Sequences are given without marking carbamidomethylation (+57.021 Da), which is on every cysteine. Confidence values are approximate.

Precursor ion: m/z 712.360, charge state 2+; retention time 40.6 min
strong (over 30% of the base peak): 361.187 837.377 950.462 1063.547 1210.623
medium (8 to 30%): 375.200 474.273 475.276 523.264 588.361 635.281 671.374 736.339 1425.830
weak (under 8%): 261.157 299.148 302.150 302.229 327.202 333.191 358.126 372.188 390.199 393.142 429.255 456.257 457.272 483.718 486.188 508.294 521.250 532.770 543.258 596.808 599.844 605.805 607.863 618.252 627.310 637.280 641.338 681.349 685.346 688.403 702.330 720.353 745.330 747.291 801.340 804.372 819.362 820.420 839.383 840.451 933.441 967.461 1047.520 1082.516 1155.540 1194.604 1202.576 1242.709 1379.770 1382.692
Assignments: 390.199 y3+ +QDK, 635.281 y5+ +NM, 837.377 y7+ +TT, 950.462 y8+ +L, 1063.547 y9+ +L, 1210.623 y10+ +F, 605.805 y10++, 361.187 b3+ +NVF, 474.273 b4+ +L, 688.403 b6+ +LT, 372.188 y3-H2O+, 618.252 y5-NH3+, 819.362 y7-H2O+, 933.441 y8-NH3+, 596.808 y10-H2O++, 456.257 b4-H2O+, 671.374 b6-NH3+, 333.191 a3+
Best match: NVFLLTTNMQDK - 90%
Mods: none | Elemental formula: C62H102N16O20S | Matched intensity: 64% | Cleavages seen: 7 of 11 | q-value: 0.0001 | Source protein: GCN5-related N-acetyltransferase (Fjoh_2015, A5FIB9) | Residues: 260-271 | Protein's organism: Flavobacterium johnsoniae

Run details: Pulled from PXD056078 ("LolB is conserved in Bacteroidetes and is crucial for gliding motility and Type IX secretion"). The analysed material came from Flavobacterium johnsoniae. The proteins were cleaved with trypsin. Measured on timsTOF Pro.